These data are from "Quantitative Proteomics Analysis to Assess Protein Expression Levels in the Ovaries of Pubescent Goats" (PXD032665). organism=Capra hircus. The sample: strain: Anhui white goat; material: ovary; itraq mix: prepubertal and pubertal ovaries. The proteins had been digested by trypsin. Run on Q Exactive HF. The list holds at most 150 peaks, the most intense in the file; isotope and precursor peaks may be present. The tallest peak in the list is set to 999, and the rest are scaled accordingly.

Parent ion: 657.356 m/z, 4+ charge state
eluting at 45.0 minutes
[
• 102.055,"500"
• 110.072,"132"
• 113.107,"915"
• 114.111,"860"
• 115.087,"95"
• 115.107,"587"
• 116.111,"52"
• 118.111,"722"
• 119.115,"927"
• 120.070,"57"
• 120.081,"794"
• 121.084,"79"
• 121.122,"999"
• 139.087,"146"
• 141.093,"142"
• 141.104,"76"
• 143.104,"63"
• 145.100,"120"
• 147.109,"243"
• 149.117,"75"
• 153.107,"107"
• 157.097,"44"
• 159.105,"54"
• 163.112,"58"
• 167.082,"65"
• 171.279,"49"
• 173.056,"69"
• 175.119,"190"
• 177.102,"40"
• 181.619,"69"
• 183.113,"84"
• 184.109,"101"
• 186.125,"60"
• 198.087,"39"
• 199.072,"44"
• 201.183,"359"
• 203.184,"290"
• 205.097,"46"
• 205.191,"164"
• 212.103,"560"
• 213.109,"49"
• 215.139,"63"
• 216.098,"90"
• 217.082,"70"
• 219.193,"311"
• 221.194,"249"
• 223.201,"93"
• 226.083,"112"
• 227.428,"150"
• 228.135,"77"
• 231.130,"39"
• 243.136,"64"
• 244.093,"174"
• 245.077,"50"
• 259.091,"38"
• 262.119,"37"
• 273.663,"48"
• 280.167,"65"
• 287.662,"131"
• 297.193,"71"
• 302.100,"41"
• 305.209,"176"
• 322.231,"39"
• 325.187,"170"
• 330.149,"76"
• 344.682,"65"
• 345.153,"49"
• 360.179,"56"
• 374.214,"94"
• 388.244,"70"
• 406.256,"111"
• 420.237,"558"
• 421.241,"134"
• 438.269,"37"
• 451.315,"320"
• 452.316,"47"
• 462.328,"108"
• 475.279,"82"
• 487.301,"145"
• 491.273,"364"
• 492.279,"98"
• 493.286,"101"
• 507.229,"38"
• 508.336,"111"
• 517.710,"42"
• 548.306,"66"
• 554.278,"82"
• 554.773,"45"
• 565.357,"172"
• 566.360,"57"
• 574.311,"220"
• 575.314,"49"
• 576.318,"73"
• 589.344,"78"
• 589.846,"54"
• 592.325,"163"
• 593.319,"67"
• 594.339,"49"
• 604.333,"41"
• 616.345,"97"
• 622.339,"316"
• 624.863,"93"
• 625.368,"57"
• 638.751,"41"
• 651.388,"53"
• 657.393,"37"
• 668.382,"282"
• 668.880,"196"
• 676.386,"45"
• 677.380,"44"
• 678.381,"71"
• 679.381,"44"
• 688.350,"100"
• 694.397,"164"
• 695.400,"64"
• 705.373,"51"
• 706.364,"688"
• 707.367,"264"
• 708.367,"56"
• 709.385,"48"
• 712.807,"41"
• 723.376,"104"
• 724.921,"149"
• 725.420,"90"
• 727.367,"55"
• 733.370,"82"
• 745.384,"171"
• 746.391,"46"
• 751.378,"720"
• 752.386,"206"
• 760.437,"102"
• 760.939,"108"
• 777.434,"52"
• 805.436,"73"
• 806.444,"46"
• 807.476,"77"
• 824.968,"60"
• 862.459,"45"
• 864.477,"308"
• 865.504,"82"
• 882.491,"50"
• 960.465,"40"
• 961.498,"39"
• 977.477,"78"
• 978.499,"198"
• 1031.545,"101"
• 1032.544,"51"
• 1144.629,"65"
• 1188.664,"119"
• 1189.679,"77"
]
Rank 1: (itraq8)-TSEELNEALSAK(itraq8)EEIAQR
Conf.: 0.99
Close rivals: none in contention
Matched intensity: 44% | Residues whose order the peaks leave open: A16-Q17
Ion assignments:
102.06: imm E
113.11: tag reporter
114.11: tag reporter
115.11: tag reporter
116.11: tag reporter
118.11: tag reporter
119.12: tag reporter
121.12: tag reporter
175.12: y_1
374.21: y_3
406.26: b_1
475.28: b_2-H2O
487.30: y_4
493.29: b_2
589.34: y_7²⁺
589.85: y_7²⁺ 13C
594.34: a_3
604.33: b_3-H2O
616.35: y_5
622.34: b_3
624.86: y_8²⁺
625.37: y_8²⁺ 13C
668.38: y_9²⁺
668.88: y_9²⁺ 13C
724.92: y_10²⁺
725.42: y_10²⁺ 13C
727.37: y_6-H2O
733.37: b_4-H2O
745.38: y_6
746.39: y_6 13C
751.38: b_4
752.39: b_4 13C
760.44: y_11²⁺
760.94: y_11²⁺ 13C
824.97: y_12²⁺
864.48: b_5
961.50: b_6-NH3
978.50: b_6